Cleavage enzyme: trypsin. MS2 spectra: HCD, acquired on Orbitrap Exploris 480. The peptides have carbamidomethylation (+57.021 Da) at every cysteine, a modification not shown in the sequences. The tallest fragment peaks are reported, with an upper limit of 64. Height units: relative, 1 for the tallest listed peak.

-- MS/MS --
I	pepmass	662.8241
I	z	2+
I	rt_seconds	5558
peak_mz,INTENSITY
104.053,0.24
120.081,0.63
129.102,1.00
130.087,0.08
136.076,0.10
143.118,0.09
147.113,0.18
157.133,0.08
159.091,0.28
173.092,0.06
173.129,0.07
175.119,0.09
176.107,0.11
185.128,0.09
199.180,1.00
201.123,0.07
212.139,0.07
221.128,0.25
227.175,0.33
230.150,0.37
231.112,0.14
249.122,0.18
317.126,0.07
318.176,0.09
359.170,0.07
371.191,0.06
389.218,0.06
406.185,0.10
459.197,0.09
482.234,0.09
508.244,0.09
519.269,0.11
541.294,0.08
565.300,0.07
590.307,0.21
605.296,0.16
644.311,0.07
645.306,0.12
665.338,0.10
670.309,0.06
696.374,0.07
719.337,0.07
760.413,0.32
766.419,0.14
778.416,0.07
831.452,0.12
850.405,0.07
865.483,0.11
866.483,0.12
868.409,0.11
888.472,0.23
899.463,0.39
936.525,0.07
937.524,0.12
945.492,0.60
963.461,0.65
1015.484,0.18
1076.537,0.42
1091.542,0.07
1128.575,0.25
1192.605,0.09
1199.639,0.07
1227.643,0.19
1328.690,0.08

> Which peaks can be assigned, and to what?
175.12 → y1 +R
406.19 → y3 +AC
519.27 → y4 +L
590.31 → y5 +A
760.41 → y7 +VA
831.45 → y8 +A
888.47 → y9 +G
945.49 → y10 +G
1076.54 → y11 +M
249.12 → b2 +FT
644.31 → y6-NH3
231.11 → b2-H2O
221.13 → a2
317.13 → internal-MGGA
104.05 → M immonium
120.08 → F immonium

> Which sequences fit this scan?
FTMGGAVAALACR (90%)
Likely interfering peptide: LLTGERPEPTFLVTKPFNPDM[+15.9949]VK (4+), giving y1 147.11, b2 227.18, y4 508.24, y5 605.30, y6 719.34, y8 963.46, y10 1192.61